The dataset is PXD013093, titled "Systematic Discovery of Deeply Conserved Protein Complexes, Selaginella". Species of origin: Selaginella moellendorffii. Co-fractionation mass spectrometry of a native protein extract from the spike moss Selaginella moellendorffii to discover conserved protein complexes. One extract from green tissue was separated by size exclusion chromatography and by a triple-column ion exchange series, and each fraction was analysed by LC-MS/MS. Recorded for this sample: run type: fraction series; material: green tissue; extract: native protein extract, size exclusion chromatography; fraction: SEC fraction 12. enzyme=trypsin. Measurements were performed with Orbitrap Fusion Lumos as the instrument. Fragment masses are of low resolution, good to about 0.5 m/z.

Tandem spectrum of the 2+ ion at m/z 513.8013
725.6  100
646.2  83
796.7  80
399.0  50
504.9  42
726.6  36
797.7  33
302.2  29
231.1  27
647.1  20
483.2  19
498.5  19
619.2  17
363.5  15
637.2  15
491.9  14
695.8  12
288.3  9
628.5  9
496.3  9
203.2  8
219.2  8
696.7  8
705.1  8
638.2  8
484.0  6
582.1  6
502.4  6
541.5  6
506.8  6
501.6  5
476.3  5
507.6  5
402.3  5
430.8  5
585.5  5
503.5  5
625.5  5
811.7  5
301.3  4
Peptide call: TEAPLLNLR [almost certain]
PTMs: none
Error: +1.1 ppm
Explained intensity: 59%
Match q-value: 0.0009
Measured neutral mass: 1025.588 Da
Peak annotations:
- 203.2: a2
- 231.1: b2
- 288.3: y2
- 302.2: b3
- 363.5: y6(2+)
- 399.0: y7(2+) or b4
- 402.3: y3
- 504.9: parent-H2O(2+)
- 625.5: b6
- 628.5: y5
- 725.6: y6
- 726.6: y6 isotope
- 796.7: y7
- 797.7: y7 isotope